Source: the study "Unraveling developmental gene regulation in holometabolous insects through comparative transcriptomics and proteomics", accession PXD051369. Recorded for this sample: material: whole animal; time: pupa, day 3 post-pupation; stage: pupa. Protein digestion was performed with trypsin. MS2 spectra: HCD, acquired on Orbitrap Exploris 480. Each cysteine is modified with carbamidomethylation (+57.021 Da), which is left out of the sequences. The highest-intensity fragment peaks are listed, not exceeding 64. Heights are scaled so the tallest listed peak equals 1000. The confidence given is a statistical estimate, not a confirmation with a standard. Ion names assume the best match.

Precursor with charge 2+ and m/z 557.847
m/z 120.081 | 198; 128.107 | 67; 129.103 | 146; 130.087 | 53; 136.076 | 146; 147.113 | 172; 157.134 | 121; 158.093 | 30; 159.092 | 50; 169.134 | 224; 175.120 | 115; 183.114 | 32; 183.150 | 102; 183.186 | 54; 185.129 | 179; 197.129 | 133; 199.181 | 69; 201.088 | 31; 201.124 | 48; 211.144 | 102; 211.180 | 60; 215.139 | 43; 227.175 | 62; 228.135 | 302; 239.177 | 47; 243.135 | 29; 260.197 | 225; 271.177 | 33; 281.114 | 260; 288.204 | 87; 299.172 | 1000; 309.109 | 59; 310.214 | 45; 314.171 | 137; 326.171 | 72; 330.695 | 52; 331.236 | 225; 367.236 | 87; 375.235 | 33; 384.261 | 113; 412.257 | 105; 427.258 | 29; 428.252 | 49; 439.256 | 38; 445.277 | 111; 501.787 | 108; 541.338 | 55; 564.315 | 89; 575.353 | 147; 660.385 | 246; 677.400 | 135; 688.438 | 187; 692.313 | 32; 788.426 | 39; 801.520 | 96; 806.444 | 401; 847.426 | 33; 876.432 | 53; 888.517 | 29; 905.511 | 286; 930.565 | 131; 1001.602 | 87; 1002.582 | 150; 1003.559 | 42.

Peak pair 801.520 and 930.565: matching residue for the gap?
Difference 129.045, in line with glutamate (E) (residue mass 129.043).

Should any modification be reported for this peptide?
No, nothing to report.

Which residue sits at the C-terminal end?
Residue: arginine (R).

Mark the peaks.
175.120: y1; 375.235: y3; 575.353: y5; 688.438: y6; 801.520: y7; 930.565: y8; 1001.602: y9; 185.129: b2; 314.171: b3; 427.258: b4; 158.093: y1-NH3; 157.134: a2

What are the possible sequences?
IAEIISLLSR
Assignment confidence: high, 95%

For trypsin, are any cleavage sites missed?
No missed cleavages.

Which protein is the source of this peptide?
Uncharacterized protein (692572, A0A8R2G802), residues 352 to 361; the same sequence is also encoded elsewhere (other genes: 1).

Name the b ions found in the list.
b2, b3 and b4.

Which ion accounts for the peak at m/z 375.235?
The identity of the m/z 375.235 peak is y3: the last 3 residues (LSR), charge 1+.